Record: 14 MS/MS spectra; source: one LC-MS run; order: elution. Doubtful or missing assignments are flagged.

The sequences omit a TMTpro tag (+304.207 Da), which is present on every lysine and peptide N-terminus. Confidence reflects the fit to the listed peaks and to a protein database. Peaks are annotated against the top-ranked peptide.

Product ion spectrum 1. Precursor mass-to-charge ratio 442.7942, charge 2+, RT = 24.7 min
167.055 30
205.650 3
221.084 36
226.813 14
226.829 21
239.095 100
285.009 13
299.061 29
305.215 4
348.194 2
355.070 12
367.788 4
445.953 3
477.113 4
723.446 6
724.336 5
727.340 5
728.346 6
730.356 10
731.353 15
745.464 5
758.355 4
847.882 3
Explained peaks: -
Putative IDs: no confident match

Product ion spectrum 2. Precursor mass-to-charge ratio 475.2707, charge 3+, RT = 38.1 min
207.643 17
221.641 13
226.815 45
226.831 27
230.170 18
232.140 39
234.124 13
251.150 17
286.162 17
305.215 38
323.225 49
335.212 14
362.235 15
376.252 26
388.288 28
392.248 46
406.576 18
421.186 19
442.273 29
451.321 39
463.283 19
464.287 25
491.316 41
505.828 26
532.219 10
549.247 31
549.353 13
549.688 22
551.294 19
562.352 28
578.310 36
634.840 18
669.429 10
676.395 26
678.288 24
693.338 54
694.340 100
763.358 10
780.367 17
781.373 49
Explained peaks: -
Putative IDs: not identified

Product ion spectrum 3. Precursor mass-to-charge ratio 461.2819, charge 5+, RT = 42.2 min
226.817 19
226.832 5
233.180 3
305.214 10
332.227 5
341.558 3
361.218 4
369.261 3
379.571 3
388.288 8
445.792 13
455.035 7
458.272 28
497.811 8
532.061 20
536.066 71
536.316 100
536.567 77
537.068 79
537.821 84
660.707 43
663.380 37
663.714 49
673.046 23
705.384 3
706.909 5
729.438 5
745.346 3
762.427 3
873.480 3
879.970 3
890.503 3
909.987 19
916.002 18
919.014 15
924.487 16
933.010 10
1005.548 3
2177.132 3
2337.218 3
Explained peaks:
ion	m/z
y3	361.218
y4	458.272
y5^2	445.792
y9^2	705.384
b1^2	369.261
b3^3	341.558
b4^3	379.571
b6^2	706.909
intact tag	305.214
Putative IDs:
- KRENFEKPSVR: probable, 90%
Theoretical neutral mass: 2301.3739 Da
Intensity explained: 9%
From protein: Small ribosomal subunit protein bS21 (rpsU, Q6MR60)

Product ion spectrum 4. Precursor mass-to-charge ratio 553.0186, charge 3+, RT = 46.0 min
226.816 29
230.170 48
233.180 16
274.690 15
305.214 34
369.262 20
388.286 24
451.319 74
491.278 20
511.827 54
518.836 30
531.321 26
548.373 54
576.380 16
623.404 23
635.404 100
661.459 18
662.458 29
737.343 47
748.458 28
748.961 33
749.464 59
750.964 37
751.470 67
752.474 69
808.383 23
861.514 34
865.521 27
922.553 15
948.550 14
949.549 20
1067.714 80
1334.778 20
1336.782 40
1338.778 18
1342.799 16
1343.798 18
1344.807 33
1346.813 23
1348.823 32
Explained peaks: -
Putative IDs: not identified

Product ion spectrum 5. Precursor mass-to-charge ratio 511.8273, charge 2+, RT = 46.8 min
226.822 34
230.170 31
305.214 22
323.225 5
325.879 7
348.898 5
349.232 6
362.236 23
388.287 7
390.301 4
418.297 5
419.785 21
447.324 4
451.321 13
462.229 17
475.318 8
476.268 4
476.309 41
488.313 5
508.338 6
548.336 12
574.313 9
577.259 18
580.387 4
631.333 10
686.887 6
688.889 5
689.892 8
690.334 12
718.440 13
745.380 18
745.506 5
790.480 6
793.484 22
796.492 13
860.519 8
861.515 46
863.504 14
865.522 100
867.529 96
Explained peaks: -
Putative IDs: unidentified
A peptide near this m/z would explain some peaks: GPDGNVLDASER, charge 3, m/z 511.93; its peaks: y4 462.229, b3 574.313, y5 577.259, b4 631.333, b5 745.380

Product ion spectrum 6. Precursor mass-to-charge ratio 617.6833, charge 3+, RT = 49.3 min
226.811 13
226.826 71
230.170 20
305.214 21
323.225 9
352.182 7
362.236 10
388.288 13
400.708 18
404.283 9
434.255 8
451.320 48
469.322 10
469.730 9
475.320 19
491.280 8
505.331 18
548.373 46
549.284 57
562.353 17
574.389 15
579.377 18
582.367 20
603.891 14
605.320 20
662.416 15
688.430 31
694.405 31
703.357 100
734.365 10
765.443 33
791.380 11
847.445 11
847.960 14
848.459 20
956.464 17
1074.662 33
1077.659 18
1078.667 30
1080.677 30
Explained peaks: -
Putative IDs: none found

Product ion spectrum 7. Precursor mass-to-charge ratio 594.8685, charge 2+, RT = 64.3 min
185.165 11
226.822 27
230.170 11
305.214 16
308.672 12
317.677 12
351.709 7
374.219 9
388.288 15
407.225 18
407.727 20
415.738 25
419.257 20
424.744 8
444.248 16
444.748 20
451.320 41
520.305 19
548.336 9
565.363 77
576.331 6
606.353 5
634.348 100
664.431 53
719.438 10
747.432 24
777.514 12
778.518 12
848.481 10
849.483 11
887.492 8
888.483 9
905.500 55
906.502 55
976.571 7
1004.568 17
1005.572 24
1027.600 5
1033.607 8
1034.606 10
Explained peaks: -
Putative IDs: no confident match

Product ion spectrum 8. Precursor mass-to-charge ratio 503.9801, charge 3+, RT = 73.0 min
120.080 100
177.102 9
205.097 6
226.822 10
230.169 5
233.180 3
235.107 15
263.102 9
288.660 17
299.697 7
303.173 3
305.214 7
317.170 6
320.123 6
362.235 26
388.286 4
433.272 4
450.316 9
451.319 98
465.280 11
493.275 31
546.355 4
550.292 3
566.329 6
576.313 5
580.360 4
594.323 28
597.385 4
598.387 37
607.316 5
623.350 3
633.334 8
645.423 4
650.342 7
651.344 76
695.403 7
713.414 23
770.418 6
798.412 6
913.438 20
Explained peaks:
ion	m/z
y1	451.319
y2	580.360
b1	433.272
b2	546.355
b3	645.423
intact tag	305.214
Putative IDs:
- QLVWVEK: uncertain, 55%
- something else: uncertain, 45%
Likely interfering peptide: GMTGFDFK, charge 3, m/z 504.28; its peaks: b2 493.275, b3 594.323, y2 598.387, b4 651.344, y3 713.414, b5 798.412, b6 913.438

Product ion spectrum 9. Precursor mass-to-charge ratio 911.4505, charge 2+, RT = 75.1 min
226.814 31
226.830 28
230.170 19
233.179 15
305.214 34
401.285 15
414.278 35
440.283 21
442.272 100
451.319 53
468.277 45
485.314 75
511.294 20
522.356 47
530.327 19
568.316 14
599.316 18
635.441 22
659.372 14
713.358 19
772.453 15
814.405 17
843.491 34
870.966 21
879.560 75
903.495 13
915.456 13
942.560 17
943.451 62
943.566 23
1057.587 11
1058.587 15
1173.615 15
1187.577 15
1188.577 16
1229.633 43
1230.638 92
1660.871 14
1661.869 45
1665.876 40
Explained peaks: -
Putative IDs: none found
A peptide near this m/z would explain some peaks: YMNTEPFLAK, charge 2, m/z 911.51; its peaks: y1 451.319, y2 522.356, b2 599.316, y3 635.441, b3 713.358, b4 814.405, y5 879.560, b5 943.451, b7 1187.577

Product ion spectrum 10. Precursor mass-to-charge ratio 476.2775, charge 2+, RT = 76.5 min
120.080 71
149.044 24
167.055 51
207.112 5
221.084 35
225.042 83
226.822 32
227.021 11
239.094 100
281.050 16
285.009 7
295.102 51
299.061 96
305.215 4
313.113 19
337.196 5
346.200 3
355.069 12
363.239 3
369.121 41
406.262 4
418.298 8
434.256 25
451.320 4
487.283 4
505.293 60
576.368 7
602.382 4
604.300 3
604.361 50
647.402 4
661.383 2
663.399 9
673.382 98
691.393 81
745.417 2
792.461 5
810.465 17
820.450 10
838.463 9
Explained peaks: -
Putative IDs: unidentified

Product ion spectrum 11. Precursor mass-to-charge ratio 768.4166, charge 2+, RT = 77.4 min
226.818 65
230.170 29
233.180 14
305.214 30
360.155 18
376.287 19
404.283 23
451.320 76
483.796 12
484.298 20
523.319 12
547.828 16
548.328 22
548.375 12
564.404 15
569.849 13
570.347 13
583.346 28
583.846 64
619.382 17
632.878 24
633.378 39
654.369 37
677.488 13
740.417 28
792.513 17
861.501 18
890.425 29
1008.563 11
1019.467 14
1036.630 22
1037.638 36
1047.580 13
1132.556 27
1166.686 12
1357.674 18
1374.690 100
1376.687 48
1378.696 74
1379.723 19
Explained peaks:
ion	m/z
y8	890.425
y9	1019.467
y10	1132.556
b1	404.283
b6	861.501
b7	1047.580
a1	376.287
intact tag	305.214
Putative IDs:
- VLEGGTWWAGR: probable, 85%
- something else: outside chance, 15%
Theoretical neutral mass: 1534.8217 Da
Intensity explained: 16%
From protein: Uracil phosphoribosyltransferase (Bd1532, Q6MMU1)

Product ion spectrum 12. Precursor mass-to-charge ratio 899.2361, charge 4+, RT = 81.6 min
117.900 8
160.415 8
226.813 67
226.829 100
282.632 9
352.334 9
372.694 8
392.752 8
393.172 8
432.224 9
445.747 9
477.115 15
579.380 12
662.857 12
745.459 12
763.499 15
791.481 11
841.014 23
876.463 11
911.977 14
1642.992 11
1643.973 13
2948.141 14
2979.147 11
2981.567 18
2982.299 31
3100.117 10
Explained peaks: -
Putative IDs: none found

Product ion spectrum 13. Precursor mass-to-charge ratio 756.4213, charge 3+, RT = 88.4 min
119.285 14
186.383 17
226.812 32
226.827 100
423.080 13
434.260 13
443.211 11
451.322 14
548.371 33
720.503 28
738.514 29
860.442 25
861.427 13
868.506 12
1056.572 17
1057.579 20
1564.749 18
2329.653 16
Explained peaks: -
Putative IDs: no reliable match

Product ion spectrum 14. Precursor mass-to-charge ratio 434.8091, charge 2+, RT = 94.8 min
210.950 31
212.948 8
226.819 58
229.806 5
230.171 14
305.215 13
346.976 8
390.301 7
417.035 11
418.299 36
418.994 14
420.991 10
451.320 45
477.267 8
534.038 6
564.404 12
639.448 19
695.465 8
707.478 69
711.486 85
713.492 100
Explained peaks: -
Putative IDs: unknown

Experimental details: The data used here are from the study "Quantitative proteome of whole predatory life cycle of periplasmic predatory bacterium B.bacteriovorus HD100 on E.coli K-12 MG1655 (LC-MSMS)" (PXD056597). Species: Bdellovibrio bacteriovorus HD100. Sample conditions: strain: HD100 and K-12 MG1655; material: cell pellet; genotype: wild type; medium: Ca/HEPES buffer. Digestion protease: trypsin. These spectra were measured on Orbitrap Fusion Lumos.